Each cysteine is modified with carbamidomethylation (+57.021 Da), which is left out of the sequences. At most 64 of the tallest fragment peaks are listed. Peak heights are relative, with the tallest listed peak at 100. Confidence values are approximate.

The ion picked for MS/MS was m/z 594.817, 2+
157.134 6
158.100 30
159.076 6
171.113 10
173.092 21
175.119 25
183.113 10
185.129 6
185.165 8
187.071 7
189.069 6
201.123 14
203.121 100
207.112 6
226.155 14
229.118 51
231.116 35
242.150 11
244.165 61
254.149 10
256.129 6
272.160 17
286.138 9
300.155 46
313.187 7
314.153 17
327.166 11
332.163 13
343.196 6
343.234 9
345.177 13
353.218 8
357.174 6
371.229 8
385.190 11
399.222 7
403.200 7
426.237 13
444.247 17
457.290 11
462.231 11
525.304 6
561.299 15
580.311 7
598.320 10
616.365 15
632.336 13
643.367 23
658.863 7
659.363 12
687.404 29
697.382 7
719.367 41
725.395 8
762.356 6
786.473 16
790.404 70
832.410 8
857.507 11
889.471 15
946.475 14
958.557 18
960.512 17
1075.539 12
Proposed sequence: IDAVASAVASER
Estimated probability: 99%
Formula: C49H85N15O19
Matched intensity: 36%
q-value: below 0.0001
Protein: Pyruvate, phosphate dikinase (ppdK, Q5LTQ4)
Organism: Ruegeria pomeroyi
Neutral mass: 1187.619 Da
Peak identities: 175.12 is y(1), 201.12 is a(2), 229.12 is b(2), 242.15 is int(AVA), 272.16 is a(3), 286.14 is int(DAV), 300.16 is b(3), 357.17 is int(DAVA), 371.23 is a(4), 399.22 is b(4), 462.23 is y(4), 561.30 is y(5), 632.34 is y(6), 719.37 is y(7), 790.40 is y(8), 889.47 is y(9), 960.51 is y(10), 1075.54 is y(11)
Probable second peptide in the scan: MVTAVATTAVPK, 2+, precursor 594.84. Ions: 231.12 is b(2), 244.17 is y(2), 332.16 is b(3), 343.23 is y(3), 403.20 is b(4), 616.37 is y(6), 687.40 is y(7), 786.47 is y(8), 857.51 is y(9), 958.56 is y(10)

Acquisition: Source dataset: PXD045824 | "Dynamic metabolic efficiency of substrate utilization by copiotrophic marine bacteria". The study's record names Alteromonas macleodii and Ruegeria pomeroyi DSS-3. Protease: trypsin. These spectra were measured on Orbitrap Fusion.